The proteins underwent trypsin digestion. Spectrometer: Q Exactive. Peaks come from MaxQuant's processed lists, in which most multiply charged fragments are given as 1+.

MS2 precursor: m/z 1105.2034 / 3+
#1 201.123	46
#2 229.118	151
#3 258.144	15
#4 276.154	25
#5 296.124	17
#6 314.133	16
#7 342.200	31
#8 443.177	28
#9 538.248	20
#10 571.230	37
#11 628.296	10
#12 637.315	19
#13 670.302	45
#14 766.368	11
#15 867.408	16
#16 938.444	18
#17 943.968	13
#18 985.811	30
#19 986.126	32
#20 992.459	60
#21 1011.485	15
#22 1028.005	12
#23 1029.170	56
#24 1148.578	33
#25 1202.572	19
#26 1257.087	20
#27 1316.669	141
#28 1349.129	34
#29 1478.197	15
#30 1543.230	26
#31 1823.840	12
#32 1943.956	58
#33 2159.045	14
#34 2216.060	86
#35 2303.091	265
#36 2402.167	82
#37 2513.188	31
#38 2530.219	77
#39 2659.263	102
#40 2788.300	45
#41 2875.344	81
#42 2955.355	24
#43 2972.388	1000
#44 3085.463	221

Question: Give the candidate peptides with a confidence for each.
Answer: VELPSEEQVSGSQGPSEEKPAPLATEVFDEK
How sure: confident

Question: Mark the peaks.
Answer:
201.123,a2
229.118,b2
258.144,y2-H2O
276.154,y2
296.124,internal PSE-H2O
314.133,internal PSE
342.200,b3
443.177,internal PSEE
538.248,y4
571.230,internal PSEEQ
637.315,y5
670.302,internal PSEEQV
867.408,y7
938.444,y8
943.968,y17²⁺
1011.485,b9
1028.005,y19-NH3²⁺
1148.578,y10
1257.087,y24-NH3²⁺
1316.669,y12
1478.197,y28-NH3²⁺
1543.230,y29²⁺
1943.956,y18
2159.045,y20
2216.060,y21
2303.091,y22
2402.167,y23
2513.188,y24-NH3
2530.219,y24
2659.263,y25
2788.300,y26
2875.344,y27
2955.355,y28-NH3
2972.388,y28
3085.463,y29